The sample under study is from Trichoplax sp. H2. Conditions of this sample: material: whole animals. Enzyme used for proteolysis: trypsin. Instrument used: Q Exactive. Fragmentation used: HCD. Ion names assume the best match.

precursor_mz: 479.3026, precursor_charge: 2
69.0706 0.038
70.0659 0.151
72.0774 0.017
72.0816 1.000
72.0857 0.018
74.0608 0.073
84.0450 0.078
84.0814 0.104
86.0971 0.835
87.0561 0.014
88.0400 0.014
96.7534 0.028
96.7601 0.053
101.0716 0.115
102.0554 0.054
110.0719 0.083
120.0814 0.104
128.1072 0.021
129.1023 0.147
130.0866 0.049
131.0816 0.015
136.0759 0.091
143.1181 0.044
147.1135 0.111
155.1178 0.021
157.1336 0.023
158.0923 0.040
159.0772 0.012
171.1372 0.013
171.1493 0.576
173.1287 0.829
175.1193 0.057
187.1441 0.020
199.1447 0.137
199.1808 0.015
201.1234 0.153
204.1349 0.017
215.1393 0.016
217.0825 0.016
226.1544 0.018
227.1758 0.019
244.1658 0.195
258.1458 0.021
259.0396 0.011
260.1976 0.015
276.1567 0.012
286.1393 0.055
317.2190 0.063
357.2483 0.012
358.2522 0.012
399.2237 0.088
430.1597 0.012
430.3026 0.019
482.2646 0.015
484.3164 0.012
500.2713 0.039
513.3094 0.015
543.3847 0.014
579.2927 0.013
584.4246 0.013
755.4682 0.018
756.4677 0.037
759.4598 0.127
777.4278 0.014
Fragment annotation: 72.0816 (imm. V), 86.0971 (imm. L/I), 171.1493 (a2), 129.1023 (y1-H2O), 199.1447 (b2), 759.4598 (y7), 147.1135 (y1), 84.0814 (imm. K-NH3), 84.0450 (imm. E-H2O), 317.2190 (y3), 102.0554 (imm. E), 130.0866 (y1-NH3), 430.3026 (y4), 227.1758 (internal LL), 217.0825 (internal SE), 260.1976 (y2), 199.1808 (internal LL-CO), 543.3847 (y5)
Best candidate: VVSELLGIK
Estimated probability: 99%
PTMs: none
Explained intensity: 56%
Bonds covered: 6 of 8
Source protein: IST1 homolog (TRIADDRAFT_52631, B3RJH8)
Neutral mass: 956.591 Da
Order not fixed by the main ion series: S3-E4